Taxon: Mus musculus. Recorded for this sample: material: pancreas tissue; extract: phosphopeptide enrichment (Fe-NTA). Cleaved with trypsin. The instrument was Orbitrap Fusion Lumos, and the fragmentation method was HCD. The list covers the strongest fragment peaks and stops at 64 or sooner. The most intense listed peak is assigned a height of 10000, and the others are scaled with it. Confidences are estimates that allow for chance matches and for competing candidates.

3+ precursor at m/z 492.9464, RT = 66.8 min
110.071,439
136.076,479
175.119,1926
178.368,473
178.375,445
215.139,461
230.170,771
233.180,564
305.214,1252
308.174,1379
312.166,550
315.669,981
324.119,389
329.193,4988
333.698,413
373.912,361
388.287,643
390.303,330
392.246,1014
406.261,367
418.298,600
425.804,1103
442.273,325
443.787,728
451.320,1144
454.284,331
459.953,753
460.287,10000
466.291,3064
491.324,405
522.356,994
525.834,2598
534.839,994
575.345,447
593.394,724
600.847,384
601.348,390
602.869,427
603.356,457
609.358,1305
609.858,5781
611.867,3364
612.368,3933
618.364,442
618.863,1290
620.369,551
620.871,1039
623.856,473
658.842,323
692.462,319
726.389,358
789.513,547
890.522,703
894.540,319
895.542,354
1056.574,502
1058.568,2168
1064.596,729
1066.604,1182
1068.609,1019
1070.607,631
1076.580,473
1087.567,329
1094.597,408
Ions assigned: 175.119 -> y1, 329.193 -> y3, 418.298 -> b1, 425.804 -> b2 2+, 491.324 -> b3 2+, 312.166 -> y3-NH3, 525.834 -> b4-H3PO4 2+, 602.869 -> b6-H3PO4 2+, 390.303 -> a1, 460.287 -> parent-H3PO4 3+, 305.214 -> whole tag
Candidate: [+304.2071]-LK[+304.2071]MS[+79.9663]PGR (highly likely)
Modifications: a TMTpro tag on the N-terminus, a TMTpro tag on K2 and phosphorylation on S4 | Precursor error: -0.5 ppm | Share of listed intensity explained: 33% | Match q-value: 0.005 | Protein match: Transcription factor 20 (Tcf20, Q9EPQ8) | Protein positions: 1044-1050 | Protein's organism: Mus musculus | Neutral mass: 1475.817 Da